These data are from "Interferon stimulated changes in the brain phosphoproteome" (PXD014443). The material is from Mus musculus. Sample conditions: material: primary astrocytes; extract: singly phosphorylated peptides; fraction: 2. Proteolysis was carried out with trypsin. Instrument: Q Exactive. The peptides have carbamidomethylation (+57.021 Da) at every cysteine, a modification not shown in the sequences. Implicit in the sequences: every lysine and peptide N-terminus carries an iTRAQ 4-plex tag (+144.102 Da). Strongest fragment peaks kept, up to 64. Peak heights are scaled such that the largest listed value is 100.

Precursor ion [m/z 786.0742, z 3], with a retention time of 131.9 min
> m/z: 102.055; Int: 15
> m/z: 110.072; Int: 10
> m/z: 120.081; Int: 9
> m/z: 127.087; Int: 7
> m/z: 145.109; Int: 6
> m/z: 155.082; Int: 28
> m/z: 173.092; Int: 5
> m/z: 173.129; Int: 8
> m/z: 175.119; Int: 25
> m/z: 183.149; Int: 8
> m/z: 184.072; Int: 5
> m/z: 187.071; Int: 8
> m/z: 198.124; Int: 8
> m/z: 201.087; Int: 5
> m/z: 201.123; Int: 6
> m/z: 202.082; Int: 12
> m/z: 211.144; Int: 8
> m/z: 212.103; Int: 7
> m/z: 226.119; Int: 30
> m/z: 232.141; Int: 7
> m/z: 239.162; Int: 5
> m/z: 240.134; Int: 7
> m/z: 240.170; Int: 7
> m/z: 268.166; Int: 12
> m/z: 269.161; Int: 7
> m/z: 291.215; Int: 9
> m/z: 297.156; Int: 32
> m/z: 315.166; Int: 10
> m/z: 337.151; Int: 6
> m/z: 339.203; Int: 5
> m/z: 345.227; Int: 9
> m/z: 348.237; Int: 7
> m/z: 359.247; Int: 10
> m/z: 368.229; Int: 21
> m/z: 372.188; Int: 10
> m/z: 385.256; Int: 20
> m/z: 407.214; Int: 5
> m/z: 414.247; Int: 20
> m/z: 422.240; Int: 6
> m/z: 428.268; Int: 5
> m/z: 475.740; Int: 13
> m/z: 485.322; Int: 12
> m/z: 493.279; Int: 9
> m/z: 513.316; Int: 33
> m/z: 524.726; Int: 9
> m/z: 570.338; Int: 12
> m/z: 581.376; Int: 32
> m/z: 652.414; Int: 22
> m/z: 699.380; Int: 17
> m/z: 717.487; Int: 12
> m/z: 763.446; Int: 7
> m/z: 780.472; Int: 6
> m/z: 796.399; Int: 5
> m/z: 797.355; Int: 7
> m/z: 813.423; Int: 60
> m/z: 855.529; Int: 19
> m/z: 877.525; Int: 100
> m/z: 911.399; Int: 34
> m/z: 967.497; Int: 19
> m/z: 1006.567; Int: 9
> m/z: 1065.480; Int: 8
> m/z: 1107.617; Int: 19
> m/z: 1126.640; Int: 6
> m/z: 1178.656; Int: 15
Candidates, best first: {"SIS[Phospho]VGENPGLATEPQAPVPIR": "99%"}
Theoretical neutral mass: 2355.1957 Da
Precursor mass error: +2.1 ppm
Explained intensity: 75%
Bonds covered: 14 of 20
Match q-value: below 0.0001
Source protein: Mitogen-activated protein kinase-binding protein 1 (Mapkbp1, Q6NS57)
Location: 1250-1270
Neutral mass: 2355.201 Da
Stretches of unproven order: S3-E6, P8-G9, P17-V18, P19-I20
Assignments:
| m/z | ion |
|---|---|
| 877.525 | y8 |
| 813.423 | b7-H3PO4 |
| 911.399 | b7 |
| 513.316 | b4-H3PO4 |
| 581.376 | y5 |
| 297.156 | int PQA |
| 226.119 | int PQ |
| 155.082 | int PG |
| 175.119 | y1 |
| 652.414 | y6 |
| 368.229 | y3-NH3 |
| 385.256 | y3 |
| 414.247 | b3-H3PO4 |
| 967.497 | b9-H3PO4 |
| 1107.617 | y10 |
| 699.380 | b6-H3PO4 |
| 102.055 | imm. E |
| 1178.656 | y11 |
| 268.166 | int PGL |
| 570.338 | b5-H3PO4 |
| 493.279 | int PQAPV |
| 345.227 | b2 |
| 1006.567 | y9 |
| 1065.480 | b9 |
| 187.071 | int GE |
| 183.149 | int PI-CO |
| 211.144 | int PI |
| 198.124 | int PQ-CO |
| 797.355 | b6 |
| 212.103 | int NP |
| 763.446 | y7-NH3 |
| 232.141 | b1 |
| 127.087 | int PG-CO |
| 145.109 | whole tag |
| 780.472 | y7 |
| 173.092 | int AT |
| 339.203 | int PGLA |